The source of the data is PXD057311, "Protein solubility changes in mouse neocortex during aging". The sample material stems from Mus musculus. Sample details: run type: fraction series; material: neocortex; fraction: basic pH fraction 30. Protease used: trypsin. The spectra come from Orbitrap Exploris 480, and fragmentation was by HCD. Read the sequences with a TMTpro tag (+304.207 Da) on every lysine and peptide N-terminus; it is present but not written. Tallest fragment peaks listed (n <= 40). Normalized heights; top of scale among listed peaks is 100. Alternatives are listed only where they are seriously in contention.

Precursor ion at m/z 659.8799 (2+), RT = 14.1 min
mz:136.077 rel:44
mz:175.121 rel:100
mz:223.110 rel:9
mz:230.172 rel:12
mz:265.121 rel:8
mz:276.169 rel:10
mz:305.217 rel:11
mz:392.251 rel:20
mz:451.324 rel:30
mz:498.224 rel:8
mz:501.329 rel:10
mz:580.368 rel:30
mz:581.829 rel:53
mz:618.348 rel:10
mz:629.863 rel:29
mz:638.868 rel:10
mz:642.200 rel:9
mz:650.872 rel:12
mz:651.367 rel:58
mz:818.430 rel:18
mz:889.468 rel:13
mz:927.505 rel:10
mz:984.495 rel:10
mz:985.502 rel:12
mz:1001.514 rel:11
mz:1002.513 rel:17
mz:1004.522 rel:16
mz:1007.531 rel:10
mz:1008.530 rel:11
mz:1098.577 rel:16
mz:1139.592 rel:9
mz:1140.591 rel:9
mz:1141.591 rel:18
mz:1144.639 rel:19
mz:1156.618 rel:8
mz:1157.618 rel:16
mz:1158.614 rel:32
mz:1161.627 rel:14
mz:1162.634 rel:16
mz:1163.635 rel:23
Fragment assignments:
mz,ion
175.121,y1+
501.329,y4+
927.505,y8+
392.251,b1+
618.348,b3+
818.430,b5+
889.468,b6+
1144.639,b8+
650.872,precursor-H2O++
651.367,precursor-NH3++
498.224,int. PEAEA
305.217,tag ion
Peptide: SPEAEAVRR (confidence 0.98)
Mods: only the fixed ones
Chemical formula: C49[13C]7H96N16[15N]2O18
Monoisotopic mass: 1317.7326 Da
Error: +9.6 ppm
Backbone bonds with an ion: 5 of 8
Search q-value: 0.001
Species: Mus musculus
Neutral mass: 1317.745 Da